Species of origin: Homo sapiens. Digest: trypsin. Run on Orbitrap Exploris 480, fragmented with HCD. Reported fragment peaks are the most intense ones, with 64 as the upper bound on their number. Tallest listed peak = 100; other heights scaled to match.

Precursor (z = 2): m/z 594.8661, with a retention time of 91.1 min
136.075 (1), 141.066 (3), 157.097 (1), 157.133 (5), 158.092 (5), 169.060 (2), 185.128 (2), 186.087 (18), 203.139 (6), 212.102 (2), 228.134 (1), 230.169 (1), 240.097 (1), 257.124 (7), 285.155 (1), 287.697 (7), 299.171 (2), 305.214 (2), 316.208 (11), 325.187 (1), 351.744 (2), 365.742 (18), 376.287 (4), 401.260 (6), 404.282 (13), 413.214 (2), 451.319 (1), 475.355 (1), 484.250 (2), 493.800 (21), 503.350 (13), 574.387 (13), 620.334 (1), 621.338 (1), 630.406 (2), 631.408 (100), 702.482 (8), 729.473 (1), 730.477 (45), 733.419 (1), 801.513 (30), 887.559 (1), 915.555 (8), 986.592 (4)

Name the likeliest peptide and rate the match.
[TMTpro]-VVAGVANALA - 0.99

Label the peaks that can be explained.
y2 = 203.139; b1 = 404.282; b2 = 503.350; b3 = 574.387; b4 = 631.408; b5 = 730.477; b6 = 801.513; b7 = 915.555; b8 = 986.592; y2-H2O = 185.128; a1 = 376.287; a2 = 475.355; a5 = 702.482; a7 = 887.559; internal GV = 157.097; internal AN-CO = 158.092; internal AN = 186.087; internal VAG = 228.134; internal ANA = 257.124; internal VAN = 285.155; internal NAL = 299.171; cleaved tag = 305.214

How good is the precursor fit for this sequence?
A theoretical m/z of 594.8672 puts the error at -1.9 ppm.

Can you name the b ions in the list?
b1, b2, b3, b4, b5, b6, b7 and b8.

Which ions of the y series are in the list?
y2.

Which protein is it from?
Hemoglobin subunit delta (HBD, P02042), residues 134 to 143; the same sequence is also encoded elsewhere (other genes: 2).